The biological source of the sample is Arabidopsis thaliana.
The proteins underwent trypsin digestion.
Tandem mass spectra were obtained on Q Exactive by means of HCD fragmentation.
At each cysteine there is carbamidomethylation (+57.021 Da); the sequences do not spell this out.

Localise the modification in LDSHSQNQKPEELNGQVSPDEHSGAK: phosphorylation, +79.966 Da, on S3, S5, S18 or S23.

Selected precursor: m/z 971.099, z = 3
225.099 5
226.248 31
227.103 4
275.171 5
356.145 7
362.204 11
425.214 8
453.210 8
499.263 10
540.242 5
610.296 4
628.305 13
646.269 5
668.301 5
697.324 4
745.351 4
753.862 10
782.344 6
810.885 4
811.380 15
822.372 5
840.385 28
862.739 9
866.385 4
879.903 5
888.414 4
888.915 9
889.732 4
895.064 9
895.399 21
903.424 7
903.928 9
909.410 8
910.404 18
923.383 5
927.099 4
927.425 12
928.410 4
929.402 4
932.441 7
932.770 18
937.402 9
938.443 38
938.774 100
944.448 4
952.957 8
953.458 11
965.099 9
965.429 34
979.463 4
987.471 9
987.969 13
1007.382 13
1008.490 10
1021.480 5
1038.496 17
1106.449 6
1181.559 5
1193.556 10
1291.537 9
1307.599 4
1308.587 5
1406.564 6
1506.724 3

Supporting ion data: y(4) at 362.204, y(6) at 628.305 and y(8) at 840.385. Fit: S18, not S23. The ions b(13)(2+) at 753.862, y(9) at 1007.382 and b(9) at 1038.496 fit S18 and not S5. Checked against b(13)(2+) at 753.862, y(9) at 1007.382 and b(9) at 1038.496: S18 fits, no fit for S3. The modification is on S18: LDSHSQNQKPEELNGQVS[Phospho]PDEHSGAK.

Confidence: 99%
Identified fragments:
ion	m/z
y(3)	275.17
y(4)	362.20
y(5)	499.26
y(6)	628.31
y(8)	840.39
y(9)	1007.38
y(10)	1106.45
y(12)	1291.54
y(12)(2+)	646.27
y(17)(2+)	937.40
y(24)(3+)	895.06
b(4)	453.21
b(5)	540.24
b(6)	668.30
b(7)	782.34
b(8)	910.40
b(9)	1038.50
b(12)(2+)	697.32
b(13)	1506.72
b(13)(2+)	753.86
b(14)(2+)	810.89
b(16)(2+)	903.42
b(17)(2+)	952.96
y(6)-18	610.30
y(8)-18	822.37
y(9)-98	909.41
y(12)-98	1193.56
y(13)-98	1307.60
y(17)-98(2+)	888.41
b(9)-17	1021.48
b(13)-17(2+)	745.35
b(17)-17(2+)	944.45
b(18)-98(2+)	987.47
a(4)	425.21
p-98(3+)	938.44
p-18(3+)	965.10
p-17(3+)	965.43
internal SH	225.10
internal PE	227.10
internal PEE	356.15
y(24)(3+) 13C	895.40
b(16)(2+) 13C	903.93
p-98(3+) 13C	938.77
b(17)(2+) 13C	953.46
b(18)-98(2+) 13C	987.97